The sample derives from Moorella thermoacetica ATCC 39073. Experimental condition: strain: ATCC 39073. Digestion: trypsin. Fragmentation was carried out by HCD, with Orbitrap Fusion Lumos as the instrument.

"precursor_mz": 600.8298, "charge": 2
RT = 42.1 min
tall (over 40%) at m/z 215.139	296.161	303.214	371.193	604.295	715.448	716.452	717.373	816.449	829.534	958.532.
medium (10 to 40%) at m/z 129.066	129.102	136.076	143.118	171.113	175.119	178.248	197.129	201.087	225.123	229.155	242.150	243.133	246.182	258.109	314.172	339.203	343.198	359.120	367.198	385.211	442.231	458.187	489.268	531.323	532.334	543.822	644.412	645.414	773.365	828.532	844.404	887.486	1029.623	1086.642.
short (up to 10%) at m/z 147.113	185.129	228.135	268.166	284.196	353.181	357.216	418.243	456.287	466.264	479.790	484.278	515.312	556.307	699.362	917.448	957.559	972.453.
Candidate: EIAAVIN[+0.9840]GGEVK (confidence 99%)
Modified residues: deamidation on N7
Precursor error: +4.4 ppm
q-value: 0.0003
Observed mass: 1199.645 Da
Residues whose order the peaks leave open: E1-I2, G8-E10
Assigned peaks:
| m/z | ion |
|---|---|
| 147.113 | y1 |
| 246.182 | y2 |
| 489.268 | y5 |
| 604.295 | y6 |
| 717.373 | y7 |
| 816.449 | y8 |
| 887.486 | y9 |
| 958.532 | y10 |
| 243.133 | b2 |
| 314.172 | b3 |
| 385.211 | b4 |
| 484.278 | b5 |
| 129.102 | y1-H2O |
| 229.155 | y2-NH3 |
| 357.216 | y3-H2O |
| 225.123 | b2-H2O |
| 296.161 | b3-H2O |
| 367.198 | b4-H2O |
| 466.264 | b5-H2O |
| 215.139 | a2 |
| 143.118 | internal AV-CO |
| 171.113 | internal AV |
| 185.129 | internal IA |
| 242.150 | internal AAV |
| 284.196 | internal AVI |
| 359.120 | internal N[+0.9840]GGE |